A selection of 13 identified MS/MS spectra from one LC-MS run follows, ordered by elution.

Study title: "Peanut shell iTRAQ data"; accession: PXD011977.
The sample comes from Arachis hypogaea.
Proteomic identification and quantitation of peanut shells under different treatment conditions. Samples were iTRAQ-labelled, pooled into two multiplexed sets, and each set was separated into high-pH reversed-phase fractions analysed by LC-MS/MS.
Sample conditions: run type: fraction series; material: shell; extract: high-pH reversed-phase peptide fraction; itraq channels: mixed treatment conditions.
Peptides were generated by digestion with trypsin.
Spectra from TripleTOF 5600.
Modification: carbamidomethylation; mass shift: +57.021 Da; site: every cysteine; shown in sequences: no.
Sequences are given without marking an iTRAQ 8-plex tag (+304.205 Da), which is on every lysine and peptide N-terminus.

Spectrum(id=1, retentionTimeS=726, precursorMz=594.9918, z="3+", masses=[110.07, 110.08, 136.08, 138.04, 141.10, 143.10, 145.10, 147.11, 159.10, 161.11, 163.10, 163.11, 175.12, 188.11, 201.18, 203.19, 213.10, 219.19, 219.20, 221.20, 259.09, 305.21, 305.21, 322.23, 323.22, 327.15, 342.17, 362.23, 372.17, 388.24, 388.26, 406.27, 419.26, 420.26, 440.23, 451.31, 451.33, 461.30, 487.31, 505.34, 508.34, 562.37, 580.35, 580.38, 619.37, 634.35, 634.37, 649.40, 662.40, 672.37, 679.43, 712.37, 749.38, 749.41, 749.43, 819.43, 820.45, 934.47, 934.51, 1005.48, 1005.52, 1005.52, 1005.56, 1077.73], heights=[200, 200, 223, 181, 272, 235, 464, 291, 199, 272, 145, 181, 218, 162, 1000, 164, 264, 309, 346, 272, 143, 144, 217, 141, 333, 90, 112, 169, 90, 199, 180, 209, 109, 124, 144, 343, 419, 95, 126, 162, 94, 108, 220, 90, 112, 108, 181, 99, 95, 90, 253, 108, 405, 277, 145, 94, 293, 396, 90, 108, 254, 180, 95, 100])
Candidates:
- TVEDANAVVEK (99%)
Peak labels:
451.33: y1
934.47: b6
820.45: b5
749.41: b4
1005.52: b7
679.43: y3
406.27: b1
634.37: b3
487.31: b2-H2O
662.40: y3-NH3

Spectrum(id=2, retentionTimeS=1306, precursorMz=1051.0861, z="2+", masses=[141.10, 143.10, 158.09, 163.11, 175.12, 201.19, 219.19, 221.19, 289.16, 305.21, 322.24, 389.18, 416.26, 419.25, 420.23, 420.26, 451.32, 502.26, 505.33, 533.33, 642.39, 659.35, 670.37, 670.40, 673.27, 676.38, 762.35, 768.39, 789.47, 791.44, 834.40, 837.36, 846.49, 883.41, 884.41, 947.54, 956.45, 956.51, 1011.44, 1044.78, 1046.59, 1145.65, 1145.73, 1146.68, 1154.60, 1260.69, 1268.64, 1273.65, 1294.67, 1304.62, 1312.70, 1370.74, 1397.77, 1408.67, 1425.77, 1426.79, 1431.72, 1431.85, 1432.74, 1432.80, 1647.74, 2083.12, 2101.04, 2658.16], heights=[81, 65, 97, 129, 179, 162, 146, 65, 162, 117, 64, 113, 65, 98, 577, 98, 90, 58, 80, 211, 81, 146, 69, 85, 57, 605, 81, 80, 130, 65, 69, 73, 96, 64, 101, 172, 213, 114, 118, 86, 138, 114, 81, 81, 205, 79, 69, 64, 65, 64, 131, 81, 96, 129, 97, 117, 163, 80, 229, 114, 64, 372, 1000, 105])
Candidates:
- DIHGNDVVTGIPYQIR (99%)
Peak labels:
676.38: y5
420.23: b1
533.33: b2
1154.60: b8
947.54: y8
659.35: y5-NH3
1046.59: y9
1312.70: b10
789.47: y6
305.21: tag ion
1145.65: y10
158.09: y1-NH3
1425.77: b11
846.49: y7
1397.77: a11
642.39: a3
505.33: a2
1260.69: y11
1294.67: b10-H2O
416.26: y3
502.26: int(IPYQ)

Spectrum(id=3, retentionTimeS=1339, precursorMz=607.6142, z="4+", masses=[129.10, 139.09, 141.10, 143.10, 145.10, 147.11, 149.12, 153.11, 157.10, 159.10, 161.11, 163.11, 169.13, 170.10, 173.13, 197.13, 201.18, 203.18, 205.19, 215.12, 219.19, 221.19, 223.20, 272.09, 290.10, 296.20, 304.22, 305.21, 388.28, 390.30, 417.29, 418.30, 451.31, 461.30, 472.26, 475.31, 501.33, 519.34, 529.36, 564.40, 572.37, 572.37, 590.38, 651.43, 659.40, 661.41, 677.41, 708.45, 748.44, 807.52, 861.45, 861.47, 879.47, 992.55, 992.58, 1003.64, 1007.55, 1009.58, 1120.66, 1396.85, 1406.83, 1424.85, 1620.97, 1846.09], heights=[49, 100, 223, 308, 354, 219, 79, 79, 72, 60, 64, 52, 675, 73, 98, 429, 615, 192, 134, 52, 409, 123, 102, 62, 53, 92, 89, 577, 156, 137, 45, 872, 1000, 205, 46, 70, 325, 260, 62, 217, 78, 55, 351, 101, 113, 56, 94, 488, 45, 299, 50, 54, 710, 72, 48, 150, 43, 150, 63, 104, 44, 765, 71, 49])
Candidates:
- ITASSDLKPVVGSIK (99%)
Peak labels:
451.31: y1
418.30: b1
1424.85: b8
879.47: b6
169.13: int(PV-CO)
305.21: tag ion
708.45: y4
197.13: int(PV)
590.38: b3
501.33: b2-H2O
807.52: y5
519.34: b2
564.40: y2
1003.64: y7
390.30: a1
659.40: b4-H2O
1396.85: a8
651.43: y3
677.41: b4
296.20: int(PVV)
157.10: int(VG)
992.55: b7
1620.97: b10
572.37: b3-H2O
1846.09: b13-H2O
129.10: int(VG-CO)
748.44: int(SDLK)
1406.83: b8-H2O

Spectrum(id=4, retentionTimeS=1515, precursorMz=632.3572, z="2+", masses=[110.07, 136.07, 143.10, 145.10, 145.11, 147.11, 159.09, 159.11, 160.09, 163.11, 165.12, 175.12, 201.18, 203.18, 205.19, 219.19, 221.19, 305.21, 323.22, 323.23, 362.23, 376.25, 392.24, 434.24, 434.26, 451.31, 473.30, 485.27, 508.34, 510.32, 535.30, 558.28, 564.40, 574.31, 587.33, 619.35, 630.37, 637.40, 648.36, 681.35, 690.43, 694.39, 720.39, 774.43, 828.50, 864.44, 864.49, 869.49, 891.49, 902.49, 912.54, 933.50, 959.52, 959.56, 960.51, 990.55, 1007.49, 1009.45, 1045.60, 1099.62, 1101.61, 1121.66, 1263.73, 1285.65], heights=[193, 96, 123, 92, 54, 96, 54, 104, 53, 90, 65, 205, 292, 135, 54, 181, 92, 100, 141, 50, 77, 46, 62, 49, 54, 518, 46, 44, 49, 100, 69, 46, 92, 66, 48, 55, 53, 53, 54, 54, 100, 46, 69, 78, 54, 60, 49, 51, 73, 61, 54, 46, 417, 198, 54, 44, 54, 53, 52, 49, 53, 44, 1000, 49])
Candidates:
- GPDIFGVVR (90%)
Peak labels:
1263.73: precursor
175.12: y1
305.21: tag ion
690.43: y6
362.23: b1
891.49: b6
574.31: b3
902.49: y8
990.55: b7

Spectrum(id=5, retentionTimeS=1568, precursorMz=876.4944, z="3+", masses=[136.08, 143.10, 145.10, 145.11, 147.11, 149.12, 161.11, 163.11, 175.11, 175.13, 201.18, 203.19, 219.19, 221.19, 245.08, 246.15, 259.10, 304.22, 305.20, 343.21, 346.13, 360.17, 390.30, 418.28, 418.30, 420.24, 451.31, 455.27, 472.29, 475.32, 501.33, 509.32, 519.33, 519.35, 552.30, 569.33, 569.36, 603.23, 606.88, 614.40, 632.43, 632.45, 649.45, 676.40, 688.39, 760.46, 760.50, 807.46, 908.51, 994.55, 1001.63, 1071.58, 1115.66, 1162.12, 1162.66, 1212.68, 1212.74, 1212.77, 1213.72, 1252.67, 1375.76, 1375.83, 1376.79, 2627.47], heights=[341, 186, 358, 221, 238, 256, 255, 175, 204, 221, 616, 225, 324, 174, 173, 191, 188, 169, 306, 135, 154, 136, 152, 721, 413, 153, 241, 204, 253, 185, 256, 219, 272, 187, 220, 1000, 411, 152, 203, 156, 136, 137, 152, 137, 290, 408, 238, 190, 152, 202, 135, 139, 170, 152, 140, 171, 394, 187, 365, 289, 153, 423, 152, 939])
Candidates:
- LTLQFTEDYPNKPPTVR (99%)
Peak labels:
569.33: y5
2627.47: precursor
418.30: b1
1212.74: y8
136.08: immonium Y
688.39: y9 2+
1252.67: b8
501.33: y6 2+
472.29: y4
760.50: b4
606.88: y8 2+
519.35: b2
390.30: a1
632.43: b3
1001.63: y6

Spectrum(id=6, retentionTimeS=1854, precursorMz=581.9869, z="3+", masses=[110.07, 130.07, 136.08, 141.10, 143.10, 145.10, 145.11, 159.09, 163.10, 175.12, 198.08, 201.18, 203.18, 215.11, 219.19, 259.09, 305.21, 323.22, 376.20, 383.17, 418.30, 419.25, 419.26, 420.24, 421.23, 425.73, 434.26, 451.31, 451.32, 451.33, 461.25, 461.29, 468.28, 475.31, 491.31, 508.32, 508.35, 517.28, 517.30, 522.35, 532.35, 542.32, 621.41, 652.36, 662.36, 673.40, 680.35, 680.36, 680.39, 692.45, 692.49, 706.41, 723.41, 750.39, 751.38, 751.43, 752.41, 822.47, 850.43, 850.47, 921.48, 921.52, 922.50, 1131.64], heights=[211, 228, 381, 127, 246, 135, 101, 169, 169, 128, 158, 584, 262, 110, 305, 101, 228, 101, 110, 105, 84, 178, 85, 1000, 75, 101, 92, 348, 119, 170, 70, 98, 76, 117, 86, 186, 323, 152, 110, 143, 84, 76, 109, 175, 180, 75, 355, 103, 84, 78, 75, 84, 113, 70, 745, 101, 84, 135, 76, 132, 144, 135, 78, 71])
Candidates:
- DPYAVAMALGK (99%)
Peak labels:
420.24: b1
751.38: b4
136.08: immonium Y
680.35: b3
305.21: tag ion
662.36: b3-H2O
652.36: a3
921.48: b6
850.47: b5
451.32: y1
517.30: b2
621.41: y3
491.31: y2-NH3
692.45: y4

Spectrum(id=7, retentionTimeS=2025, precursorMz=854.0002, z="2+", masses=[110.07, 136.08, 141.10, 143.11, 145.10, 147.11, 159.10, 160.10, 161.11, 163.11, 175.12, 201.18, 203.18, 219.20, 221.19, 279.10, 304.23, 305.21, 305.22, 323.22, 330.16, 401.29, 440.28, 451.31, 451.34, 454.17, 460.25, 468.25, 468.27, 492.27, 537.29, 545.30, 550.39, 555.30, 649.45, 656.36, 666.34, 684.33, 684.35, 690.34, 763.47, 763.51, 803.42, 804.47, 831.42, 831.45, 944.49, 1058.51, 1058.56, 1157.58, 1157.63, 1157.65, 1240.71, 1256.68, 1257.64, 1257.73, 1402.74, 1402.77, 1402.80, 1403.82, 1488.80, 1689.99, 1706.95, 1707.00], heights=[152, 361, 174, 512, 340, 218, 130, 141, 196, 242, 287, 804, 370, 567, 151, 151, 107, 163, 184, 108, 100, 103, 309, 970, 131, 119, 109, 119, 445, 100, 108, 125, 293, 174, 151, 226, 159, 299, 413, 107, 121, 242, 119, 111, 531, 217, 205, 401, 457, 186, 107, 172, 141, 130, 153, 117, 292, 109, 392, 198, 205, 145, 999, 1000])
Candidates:
- YSEFLNVVK (99%)
Peak labels:
1707.00: precursor
451.31: y1
831.42: b4
1058.56: b6
468.27: b1
684.35: b3
136.08: immonium Y
440.28: a1
550.39: y2
763.51: y4
656.36: a3
944.49: b5
555.30: b2
666.34: b3-H2O
649.45: y3
1256.68: b8
803.42: a4
537.29: b2-H2O
1157.63: b7

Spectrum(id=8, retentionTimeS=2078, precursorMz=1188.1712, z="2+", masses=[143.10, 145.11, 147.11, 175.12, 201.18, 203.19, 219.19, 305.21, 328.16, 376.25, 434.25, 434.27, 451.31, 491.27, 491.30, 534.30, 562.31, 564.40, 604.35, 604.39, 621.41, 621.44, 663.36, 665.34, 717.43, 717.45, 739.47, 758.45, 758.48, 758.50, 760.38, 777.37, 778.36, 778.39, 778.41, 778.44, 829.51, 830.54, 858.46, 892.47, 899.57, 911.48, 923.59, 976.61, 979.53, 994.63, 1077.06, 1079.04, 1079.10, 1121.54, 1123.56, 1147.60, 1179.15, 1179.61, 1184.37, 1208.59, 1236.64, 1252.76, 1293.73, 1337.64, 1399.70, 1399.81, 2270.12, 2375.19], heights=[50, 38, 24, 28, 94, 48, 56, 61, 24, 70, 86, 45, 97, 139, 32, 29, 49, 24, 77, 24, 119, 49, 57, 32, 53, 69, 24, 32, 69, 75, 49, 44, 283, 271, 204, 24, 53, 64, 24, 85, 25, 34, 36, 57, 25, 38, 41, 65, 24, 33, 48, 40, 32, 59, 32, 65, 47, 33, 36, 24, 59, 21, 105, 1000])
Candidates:
- EGATDPTFLYFAHGLK (99%)
Peak labels:
778.39: b5
491.27: b2
621.41: y3
451.31: y1
434.25: b1
758.48: y4
1179.61: precursor-NH3 2+
1399.70: b10
663.36: b4
829.51: y5
760.38: b5-H2O
562.31: b3
1123.56: b8
1236.64: b9
1252.76: y8
1179.15: precursor-H2O 2+
604.39: y3-NH3
564.40: y2
1399.81: y9

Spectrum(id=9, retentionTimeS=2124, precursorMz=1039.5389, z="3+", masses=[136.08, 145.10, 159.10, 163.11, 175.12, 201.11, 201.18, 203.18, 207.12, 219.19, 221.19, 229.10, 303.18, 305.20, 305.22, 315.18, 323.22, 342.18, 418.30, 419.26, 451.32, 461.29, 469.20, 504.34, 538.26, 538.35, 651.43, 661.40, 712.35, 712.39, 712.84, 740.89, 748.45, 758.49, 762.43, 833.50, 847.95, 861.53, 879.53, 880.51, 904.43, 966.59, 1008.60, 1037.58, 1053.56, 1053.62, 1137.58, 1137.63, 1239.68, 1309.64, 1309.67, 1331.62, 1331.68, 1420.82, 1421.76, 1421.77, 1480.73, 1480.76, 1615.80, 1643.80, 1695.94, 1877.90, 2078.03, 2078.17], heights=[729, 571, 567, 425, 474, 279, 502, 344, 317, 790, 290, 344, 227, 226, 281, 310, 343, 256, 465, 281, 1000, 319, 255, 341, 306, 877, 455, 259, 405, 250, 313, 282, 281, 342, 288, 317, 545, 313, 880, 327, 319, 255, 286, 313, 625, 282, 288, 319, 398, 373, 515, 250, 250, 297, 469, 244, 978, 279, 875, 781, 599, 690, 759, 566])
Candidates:
- RAETVFEGDGGGYYAWSSPMLSK (99%)
Peak labels:
451.32: y1
1480.73: b12
879.53: y5
538.35: y2
1615.80: a13
1643.80: b13
136.08: immonium Y
1877.90: b15
1309.67: b9
651.43: y3
712.35: b11 2+
1239.68: y8
1137.63: b7
861.53: y5-H2O
762.43: b4
305.22: tag ion
661.40: b3

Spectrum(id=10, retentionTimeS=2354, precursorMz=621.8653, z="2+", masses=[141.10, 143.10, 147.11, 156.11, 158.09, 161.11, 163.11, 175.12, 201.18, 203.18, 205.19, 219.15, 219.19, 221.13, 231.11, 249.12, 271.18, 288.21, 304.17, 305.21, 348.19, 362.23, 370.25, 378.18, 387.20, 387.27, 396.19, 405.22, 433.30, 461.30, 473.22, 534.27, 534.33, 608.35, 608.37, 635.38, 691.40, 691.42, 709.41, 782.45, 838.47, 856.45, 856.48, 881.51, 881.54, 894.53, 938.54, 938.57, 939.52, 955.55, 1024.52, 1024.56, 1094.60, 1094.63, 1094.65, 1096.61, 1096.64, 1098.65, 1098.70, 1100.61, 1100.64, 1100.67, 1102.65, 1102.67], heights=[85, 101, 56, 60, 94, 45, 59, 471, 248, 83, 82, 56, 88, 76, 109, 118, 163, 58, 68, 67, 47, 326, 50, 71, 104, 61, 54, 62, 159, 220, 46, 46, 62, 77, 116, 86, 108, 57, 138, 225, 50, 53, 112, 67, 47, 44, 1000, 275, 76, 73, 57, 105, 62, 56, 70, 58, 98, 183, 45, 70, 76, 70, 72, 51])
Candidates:
- GVFTFVLR (99%)
Peak labels:
175.12: y1
362.23: b1
782.45: y6
461.30: b2
271.18: y2-NH3
433.30: a2
709.41: b4
608.37: b3
856.48: b5
691.40: b4-H2O
158.09: y1-NH3
635.38: y5
955.55: b6
305.21: tag ion
881.51: y7
534.33: y4
387.27: y3
370.25: y3-NH3
838.47: b5-H2O
348.19: int(VFT)

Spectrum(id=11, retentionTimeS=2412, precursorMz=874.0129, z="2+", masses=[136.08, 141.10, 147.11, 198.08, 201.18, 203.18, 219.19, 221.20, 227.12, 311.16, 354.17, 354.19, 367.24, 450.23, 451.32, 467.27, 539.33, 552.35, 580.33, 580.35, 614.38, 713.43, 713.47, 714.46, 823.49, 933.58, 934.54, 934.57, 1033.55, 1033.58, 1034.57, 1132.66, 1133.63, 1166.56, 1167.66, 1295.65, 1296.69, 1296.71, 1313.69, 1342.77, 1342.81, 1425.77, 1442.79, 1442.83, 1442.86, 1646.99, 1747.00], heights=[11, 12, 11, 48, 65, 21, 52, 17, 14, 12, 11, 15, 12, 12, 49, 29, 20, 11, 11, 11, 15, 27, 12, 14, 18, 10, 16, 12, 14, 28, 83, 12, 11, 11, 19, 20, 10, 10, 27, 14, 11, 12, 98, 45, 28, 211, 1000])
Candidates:
- HSALGYTVYK (90%)
Peak labels:
1747.00: precursor
1034.57: b7
451.32: y1
467.27: b6 2+
713.43: b4
614.38: y2
713.47: y3
1133.63: b8
136.08: immonium Y
1296.69: b9

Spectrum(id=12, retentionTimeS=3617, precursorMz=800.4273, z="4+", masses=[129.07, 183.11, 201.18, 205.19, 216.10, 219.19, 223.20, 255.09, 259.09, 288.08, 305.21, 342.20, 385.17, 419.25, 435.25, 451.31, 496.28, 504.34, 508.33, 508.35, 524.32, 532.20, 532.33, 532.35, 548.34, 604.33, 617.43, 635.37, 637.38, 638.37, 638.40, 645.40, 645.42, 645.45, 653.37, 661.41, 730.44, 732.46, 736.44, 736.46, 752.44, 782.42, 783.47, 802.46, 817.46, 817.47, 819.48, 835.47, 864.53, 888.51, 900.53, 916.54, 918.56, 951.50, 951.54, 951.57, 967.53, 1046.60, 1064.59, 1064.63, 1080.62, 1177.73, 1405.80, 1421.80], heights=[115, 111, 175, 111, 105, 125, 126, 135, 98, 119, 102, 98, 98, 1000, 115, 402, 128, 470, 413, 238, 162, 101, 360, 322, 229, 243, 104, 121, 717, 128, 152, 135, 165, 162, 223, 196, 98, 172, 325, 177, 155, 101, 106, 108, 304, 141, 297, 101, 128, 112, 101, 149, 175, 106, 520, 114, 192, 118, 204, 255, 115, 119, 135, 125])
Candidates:
- NILSSVGAEADDGM[+15.9949]IDLLLSQVEGK (99%)
Peak labels:
419.25: b1
637.38: y3
951.54: y6
504.34: a2
508.33: y2
451.31: y1
532.33: b2
819.48: b5
1064.63: y7
736.46: y4
918.56: b6
732.46: b4
645.42: b3
1405.80: y10
1177.73: y8
288.08: int(DDG)
1046.60: b8
129.07: int(GA)
802.46: b5-NH3
216.10: int(SQ)
617.43: a3
900.53: b6-H2O

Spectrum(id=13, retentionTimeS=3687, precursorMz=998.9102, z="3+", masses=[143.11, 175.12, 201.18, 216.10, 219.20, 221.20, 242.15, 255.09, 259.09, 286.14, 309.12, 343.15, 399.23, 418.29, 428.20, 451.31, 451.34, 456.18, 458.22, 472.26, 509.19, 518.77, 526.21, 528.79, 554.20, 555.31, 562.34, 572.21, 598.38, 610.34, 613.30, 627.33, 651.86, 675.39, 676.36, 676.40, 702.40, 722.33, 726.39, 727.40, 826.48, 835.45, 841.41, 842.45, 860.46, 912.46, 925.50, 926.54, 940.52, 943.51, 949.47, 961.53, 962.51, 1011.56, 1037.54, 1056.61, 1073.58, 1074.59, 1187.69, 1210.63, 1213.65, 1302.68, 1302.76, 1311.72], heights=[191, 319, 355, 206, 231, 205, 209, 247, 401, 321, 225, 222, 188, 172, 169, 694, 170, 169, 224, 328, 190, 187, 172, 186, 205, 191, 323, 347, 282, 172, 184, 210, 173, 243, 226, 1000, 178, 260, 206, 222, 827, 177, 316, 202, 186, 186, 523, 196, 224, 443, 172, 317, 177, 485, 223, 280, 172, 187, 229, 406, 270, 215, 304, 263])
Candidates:
- SGLNPSTLLDVLDLGAIANPMFK (90%)
Peak labels:
676.40: b4
826.48: y4
451.31: y1
1011.56: y6
943.51: b7-H2O
562.34: b3
961.53: b7
598.38: y2
1056.61: b8-H2O
1187.69: b9
940.52: y5
627.33: int(PSTLLD)